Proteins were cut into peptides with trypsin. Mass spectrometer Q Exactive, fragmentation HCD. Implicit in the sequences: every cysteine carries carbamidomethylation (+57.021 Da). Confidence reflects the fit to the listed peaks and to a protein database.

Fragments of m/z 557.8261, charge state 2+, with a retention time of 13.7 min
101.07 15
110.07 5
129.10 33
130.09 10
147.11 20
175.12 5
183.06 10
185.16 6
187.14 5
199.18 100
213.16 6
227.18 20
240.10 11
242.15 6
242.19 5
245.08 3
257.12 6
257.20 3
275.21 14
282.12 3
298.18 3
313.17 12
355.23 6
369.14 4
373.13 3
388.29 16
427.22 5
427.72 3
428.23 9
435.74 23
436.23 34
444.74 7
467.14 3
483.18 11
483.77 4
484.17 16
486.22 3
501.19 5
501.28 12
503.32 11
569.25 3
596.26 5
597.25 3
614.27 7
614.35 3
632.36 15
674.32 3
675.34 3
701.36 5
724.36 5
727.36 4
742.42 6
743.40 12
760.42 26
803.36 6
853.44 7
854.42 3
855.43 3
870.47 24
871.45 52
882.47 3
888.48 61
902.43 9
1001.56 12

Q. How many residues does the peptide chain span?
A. Peptide length = 9 residues.

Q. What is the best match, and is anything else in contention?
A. LIQQEDIKK
Reliability: 0.99
Alternative assignments: none found

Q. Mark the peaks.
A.
ion	m/z
immonium Q	101.07
y1-H2O	129.10
y1-NH3	130.09
y1	147.11
a2	199.18
b2	227.18
internal IQ	242.15
internal IK	242.19
internal ED	245.08
internal QQ	257.12
y2-H2O	257.20
y2	275.21
b3	355.23
internal QED	373.13
y3	388.29
y7-H2O++	435.74
y7-NH3++	436.23
y7++	444.74
internal QEDI	486.22
internal QQED	501.19
y8++	501.28
y4	503.32
y5-H2O	614.35
y5	632.36
b6	727.36
y6-NH3	743.40
y6	760.42
y7-H2O	870.47
y7-NH3	871.45
y7	888.48
y8	1001.56

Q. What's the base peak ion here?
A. The ion observed at m/z 199.18 is a2. It represents the first 2 residues (LI), charge 1+, minus CO.

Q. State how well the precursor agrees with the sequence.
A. A theoretical m/z of 557.8270 puts the error at -1.5 ppm.